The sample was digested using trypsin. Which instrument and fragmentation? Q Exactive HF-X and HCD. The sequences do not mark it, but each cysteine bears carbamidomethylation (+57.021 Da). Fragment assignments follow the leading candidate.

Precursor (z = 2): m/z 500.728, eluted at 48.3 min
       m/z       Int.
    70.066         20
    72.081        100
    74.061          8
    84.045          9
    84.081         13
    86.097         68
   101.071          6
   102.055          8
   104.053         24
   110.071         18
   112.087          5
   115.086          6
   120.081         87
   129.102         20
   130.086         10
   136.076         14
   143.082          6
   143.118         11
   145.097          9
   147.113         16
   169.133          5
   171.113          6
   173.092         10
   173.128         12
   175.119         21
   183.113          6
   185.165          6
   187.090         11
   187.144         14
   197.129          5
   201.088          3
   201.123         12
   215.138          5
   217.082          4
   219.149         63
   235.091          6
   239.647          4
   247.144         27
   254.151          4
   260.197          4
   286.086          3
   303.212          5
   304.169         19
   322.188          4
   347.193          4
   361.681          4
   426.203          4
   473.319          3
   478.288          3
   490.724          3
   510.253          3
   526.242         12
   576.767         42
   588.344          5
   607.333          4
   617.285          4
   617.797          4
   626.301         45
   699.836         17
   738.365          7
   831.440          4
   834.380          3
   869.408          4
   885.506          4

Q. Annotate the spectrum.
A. 84.045 is Imm-E-H2O | 84.081 is Imm-K-NH3 | 86.097 is Imm-L/I | 102.055 is Imm-E | 104.053 is Imm-M | 129.102 is y1-H2O+ | 130.086 is y1-NH3+ | 136.076 is Imm-Y | 147.113 is y1+ | 235.091 is a2+ | 347.193 is y3+ | 426.203 is y7-H2O++ | 510.253 is y4+ | 738.365 is y6+ | 869.408 is y7+

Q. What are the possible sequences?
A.
1. MMDLYAEK	almost certain, 99%

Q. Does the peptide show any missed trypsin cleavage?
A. Zero missed sites.

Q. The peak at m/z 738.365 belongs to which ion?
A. m/z 738.365 is assigned as y6+, that is, the last 6 residues (DLYAEK), charge 1+.